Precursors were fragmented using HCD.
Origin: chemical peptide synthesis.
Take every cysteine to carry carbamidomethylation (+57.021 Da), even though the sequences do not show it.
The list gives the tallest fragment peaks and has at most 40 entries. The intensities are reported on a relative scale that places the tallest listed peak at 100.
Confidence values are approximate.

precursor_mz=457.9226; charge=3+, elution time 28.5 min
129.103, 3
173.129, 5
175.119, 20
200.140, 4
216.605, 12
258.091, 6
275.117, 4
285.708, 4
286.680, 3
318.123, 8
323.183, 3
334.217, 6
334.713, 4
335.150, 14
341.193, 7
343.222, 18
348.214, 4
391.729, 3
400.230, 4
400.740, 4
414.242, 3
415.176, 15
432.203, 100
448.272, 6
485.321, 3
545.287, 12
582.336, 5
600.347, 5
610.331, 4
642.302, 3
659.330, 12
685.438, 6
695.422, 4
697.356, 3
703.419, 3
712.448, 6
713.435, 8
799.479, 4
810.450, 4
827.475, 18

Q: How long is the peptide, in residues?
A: 11 residues in total.

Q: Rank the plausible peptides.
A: DKRLSLNLPCR
Match confidence: firm, 99%
Other possibilities: none

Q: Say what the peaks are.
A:
y3: 432.20
y1: 175.12
b7: 827.48
y3-NH3: 415.18
y2: 335.15
y5: 659.33
y4: 545.29
y3++: 216.61
y2-NH3: 318.12
b6: 713.44
internal PC: 258.09
a6: 685.44
b5: 600.35
b5-H2O: 582.34
b7-NH3: 810.45
b3: 400.23
b6-H2O: 695.42
a7: 799.48
b6-H2O++: 348.21
y5-NH3: 642.30
internal KRLS: 485.32
b7++: 414.24